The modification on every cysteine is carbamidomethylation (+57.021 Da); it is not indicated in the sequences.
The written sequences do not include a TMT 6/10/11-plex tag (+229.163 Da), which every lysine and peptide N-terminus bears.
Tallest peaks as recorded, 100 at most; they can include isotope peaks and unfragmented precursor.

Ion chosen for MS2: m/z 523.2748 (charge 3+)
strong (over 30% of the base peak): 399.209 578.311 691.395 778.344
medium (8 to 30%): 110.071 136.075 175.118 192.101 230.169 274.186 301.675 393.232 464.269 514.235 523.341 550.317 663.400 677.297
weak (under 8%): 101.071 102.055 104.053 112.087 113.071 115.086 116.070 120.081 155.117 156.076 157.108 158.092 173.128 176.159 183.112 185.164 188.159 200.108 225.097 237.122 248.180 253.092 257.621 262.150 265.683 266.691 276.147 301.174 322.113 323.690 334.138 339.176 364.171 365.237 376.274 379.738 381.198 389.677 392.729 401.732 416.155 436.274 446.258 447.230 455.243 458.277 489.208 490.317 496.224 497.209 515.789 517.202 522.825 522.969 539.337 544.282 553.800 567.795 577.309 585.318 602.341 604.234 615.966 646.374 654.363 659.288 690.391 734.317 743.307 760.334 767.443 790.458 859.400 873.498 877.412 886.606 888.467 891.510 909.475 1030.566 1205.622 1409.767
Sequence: YANIVTYDHSR
Conf.: near certain
Modifications: only the fixed ones | Calculated mass: 1566.7993 Da | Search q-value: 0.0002 | Measured neutral mass: 1566.803 Da | Order not fixed by the main ion series: none
Fragment assignments:
y1: 175.118
y2: 262.150
y3: 399.209
y3^2+: 200.108
y4: 514.235
y4^2+: 257.621
y5: 677.297
y6: 778.344
y6^2+: 389.677
y7: 877.412
b1: 393.232
b2: 464.269
b3: 578.311
b4: 691.395
b5: 790.458
b6: 891.510
y1-H2O: 157.108
y1-NH3: 158.092
y3-H2O: 381.198
y4-H2O: 496.224
y4-NH3: 497.209
y5-H2O: 659.288
y6-H2O: 760.334
y7-H2O: 859.400
b2-H2O: 446.258
b6-H2O: 873.498
a1: 365.237
a2: 436.274
a3: 550.317
a4: 663.400
int. HS: 225.097
int. DH: 253.092
int. YDH: 416.155
int. TYDH: 517.202
immonium H: 110.071
immonium R-NH3: 112.087
immonium Y: 136.075
whole tag: 230.169

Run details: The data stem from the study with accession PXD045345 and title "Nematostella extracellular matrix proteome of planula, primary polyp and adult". Species: Nematostella vectensis. Enzyme: trypsin. Source instrument: Q Exactive.